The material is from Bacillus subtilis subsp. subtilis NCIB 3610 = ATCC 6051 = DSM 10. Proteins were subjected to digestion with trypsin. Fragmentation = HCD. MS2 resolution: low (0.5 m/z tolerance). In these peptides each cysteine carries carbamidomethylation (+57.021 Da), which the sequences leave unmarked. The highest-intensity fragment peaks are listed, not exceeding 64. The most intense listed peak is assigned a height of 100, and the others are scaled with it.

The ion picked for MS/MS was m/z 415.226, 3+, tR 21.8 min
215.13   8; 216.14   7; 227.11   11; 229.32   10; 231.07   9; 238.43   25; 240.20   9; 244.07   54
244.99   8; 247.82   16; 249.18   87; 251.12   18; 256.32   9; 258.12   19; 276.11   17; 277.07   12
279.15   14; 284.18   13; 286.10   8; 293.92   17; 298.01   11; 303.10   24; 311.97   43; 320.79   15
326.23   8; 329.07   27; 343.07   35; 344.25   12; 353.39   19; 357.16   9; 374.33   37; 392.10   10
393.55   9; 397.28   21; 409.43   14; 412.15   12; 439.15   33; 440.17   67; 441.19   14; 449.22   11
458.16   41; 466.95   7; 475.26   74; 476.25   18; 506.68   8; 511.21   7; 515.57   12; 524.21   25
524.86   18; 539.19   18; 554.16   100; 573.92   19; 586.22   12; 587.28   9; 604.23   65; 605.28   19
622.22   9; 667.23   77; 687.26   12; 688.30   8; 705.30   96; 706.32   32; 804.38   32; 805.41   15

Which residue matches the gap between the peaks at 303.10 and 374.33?
The difference is 71.23, which corresponds to alanine (A), residue mass 71.04.

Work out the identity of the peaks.
705.30 [y6], 475.26 [y4], 440.17 [b4], 604.23 [y5], 374.33 [y3], 804.38 [y7], 706.32 [y6 isotope], 524.21 [y9++], 303.10 [y2], 353.39 [y6++], 573.92 [y10++], 605.28 [y5 isotope], 539.19 [b5], 476.25 [y4 isotope], 805.41 [y7 isotope], 320.79 [b6++], 409.43 [parent-H2O+++], 441.19 [b4 isotope], 412.15 [a4], 622.22 [b6-H2O], 357.16 [y3-NH3], 286.10 [y2-NH3], 511.21 [a5], 466.95 [y8++]

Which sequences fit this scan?
1. PVDQVTETAKR, firm

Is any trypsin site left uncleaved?
1, after K10.

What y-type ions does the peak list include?
y2, y3, y4, y5, y6, y7, y8, y9 and y10.